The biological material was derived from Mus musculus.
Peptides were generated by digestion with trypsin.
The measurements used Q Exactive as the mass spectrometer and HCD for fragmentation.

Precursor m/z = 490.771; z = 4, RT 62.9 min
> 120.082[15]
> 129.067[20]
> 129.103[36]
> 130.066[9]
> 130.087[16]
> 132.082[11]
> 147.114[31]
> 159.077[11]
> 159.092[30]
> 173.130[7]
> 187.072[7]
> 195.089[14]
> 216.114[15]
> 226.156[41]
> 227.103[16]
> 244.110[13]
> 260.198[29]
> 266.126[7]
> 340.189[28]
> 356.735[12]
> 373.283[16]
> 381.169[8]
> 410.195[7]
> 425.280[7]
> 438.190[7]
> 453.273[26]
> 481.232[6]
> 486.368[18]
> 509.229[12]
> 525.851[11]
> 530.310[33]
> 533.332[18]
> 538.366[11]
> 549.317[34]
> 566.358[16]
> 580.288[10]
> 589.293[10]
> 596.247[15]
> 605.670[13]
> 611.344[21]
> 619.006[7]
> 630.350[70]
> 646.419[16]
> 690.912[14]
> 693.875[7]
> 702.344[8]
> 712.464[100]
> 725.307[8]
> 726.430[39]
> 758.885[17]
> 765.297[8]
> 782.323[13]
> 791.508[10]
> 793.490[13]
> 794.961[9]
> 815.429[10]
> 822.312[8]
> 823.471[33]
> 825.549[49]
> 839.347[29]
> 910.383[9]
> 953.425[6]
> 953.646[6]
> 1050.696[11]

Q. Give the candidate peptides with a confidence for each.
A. AGWGHASENPKLPELLLK (prob. 99%)

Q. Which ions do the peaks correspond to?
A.
712.46: y6
630.35: y17+++
825.55: y7
226.16: PK internal
726.43: y13++
129.10: y1-H2O
549.32: y15+++
530.31: y14+++
823.47: y15++
147.11: y1
159.09: imm W
260.20: y2
340.19: LPE internal
453.27: LPEL internal
611.34: y16+++
129.07: b2
486.37: y4
130.09: y1-NH3
227.10: PE internal
566.36: PELLL internal
373.28: y3
216.11: GW-CO internal
195.09: GH internal
690.91: y12++
244.11: GW internal
509.23: b5
356.74: y6++
525.85: y9++
159.08: AS internal
1050.70: y9
794.96: y14++
910.38: b9
381.17: WGH internal
266.13: GHA internal
438.19: GWGH internal
481.23: a5
953.65: y8

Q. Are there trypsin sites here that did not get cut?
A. 1 missed, following K11.